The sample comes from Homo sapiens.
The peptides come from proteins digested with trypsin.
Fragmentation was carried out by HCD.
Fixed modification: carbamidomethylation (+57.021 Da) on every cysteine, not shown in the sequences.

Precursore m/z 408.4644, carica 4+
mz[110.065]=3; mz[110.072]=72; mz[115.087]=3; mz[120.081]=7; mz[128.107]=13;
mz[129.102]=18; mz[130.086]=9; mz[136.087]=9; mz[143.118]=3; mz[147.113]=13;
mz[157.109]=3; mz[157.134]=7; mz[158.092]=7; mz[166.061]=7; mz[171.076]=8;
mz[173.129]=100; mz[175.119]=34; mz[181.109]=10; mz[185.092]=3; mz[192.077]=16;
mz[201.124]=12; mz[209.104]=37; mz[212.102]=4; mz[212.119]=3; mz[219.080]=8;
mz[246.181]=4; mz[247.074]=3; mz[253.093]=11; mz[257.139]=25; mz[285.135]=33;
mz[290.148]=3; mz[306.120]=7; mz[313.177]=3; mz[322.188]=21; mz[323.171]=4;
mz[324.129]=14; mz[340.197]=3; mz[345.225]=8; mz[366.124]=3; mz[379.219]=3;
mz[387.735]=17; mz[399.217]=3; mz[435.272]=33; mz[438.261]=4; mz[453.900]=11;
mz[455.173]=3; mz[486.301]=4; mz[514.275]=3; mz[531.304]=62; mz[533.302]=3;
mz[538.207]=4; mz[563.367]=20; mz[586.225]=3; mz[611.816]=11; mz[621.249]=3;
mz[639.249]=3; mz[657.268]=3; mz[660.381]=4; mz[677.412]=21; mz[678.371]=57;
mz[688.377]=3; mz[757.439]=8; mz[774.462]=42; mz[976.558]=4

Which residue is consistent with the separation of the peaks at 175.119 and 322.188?
Difference 147.069, in line with phenylalanine (F) (residue mass 147.068).

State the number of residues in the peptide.
14 residues long.

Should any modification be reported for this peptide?
Yes. To report: deamidation on N5.

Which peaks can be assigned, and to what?
173.13 [a2]; 110.07 [imm. H]; 774.46 [y6]; 209.10 [internal AH]; 175.12 [y1]; 435.27 [y3]; 677.41 [y5]; 322.19 [y2]; 563.37 [y4]; 387.74 [y6^2]; 324.13 [internal AHN(+0.98)]; 201.12 [b2]; 253.09 [internal HN(+0.98)]; 611.82 [y10^2]; 453.90 [y11^3]; 181.11 [internal AH-28]; 219.08 [internal N(+0.98)M-28]; 757.44 [y6-17]; 120.08 [imm. F]; 158.09 [y1-17]; 438.26 [y7^2]; 976.56 [y8]; 212.10 [internal PN]; 660.38 [y5-17]; 247.07 [internal N(+0.98)M]; 340.20 [internal PNK]; 379.22 [y6-17^2]; 455.17 [internal AHN(+0.98)M]; 157.11 [y1-18]

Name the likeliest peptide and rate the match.
SIAHN(+0.98)MTTPNKLFR
Chance of being right: 0.99

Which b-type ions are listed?
b2.

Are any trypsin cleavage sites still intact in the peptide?
Uncut after K11; total 1.

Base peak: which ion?
Peak at m/z 173.129, assigned a2: the first 2 residues (SI), charge 1+, minus CO.

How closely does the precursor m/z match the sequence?
Error -0.7 ppm vs. calculated m/z 408.4647.